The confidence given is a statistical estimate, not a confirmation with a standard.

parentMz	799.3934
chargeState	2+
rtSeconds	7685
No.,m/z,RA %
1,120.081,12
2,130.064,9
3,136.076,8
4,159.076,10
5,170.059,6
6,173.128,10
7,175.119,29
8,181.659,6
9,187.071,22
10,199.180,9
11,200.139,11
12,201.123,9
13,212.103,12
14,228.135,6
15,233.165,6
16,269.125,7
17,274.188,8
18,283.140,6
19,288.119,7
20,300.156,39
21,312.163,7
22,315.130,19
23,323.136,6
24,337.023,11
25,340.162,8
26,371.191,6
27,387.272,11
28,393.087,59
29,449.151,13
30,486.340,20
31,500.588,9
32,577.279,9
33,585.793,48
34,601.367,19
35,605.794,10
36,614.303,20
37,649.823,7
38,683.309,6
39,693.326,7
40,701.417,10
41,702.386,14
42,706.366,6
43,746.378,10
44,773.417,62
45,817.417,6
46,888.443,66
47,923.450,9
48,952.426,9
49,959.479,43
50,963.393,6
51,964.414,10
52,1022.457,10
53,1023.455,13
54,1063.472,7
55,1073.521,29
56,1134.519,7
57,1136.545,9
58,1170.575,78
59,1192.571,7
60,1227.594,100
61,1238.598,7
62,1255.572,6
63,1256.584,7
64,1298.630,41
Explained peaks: y1 +R = 175.119, y2 +V = 274.188, y3 +L = 387.272, y4 +V = 486.340, y5 +D = 601.367, y7 +GD = 773.417, y8 +D = 888.443, y9 +A = 959.479, y10 +N = 1073.521, y11 +P = 1170.575, y11^2+ = 585.793, y12 +G = 1227.594, y12^2+ = 614.303, y13 +A = 1298.630, y13^2+ = 649.823, y14^2+ +I = 706.366, b2 +GE = 187.071, b3 +I = 300.156, b4 +A = 371.191, y11-NH3^2+ = 577.279, y12-NH3^2+ = 605.794, b8-NH3 = 693.326, a2 = 159.076, internal-PN = 212.103, internal-GPN = 269.125, internal-PNA = 283.140, internal-AGPN = 340.162
Candidate peptides:
- GEIAGPNADGDDVLVR 0.99
Mods: none; Chemical formula: C66H108N20O26; Monoisotopic mass: 1596.7744 Da; Intensity explained: 66%; Cleavages seen: 13 of 15; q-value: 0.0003; Neutral mass: 1596.772 Da

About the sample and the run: In terms of species, the sample is from Mycobacterium tuberculosis H37Rv. The proteins were cleaved with trypsin. The peptides were measured on Orbitrap Eclipse.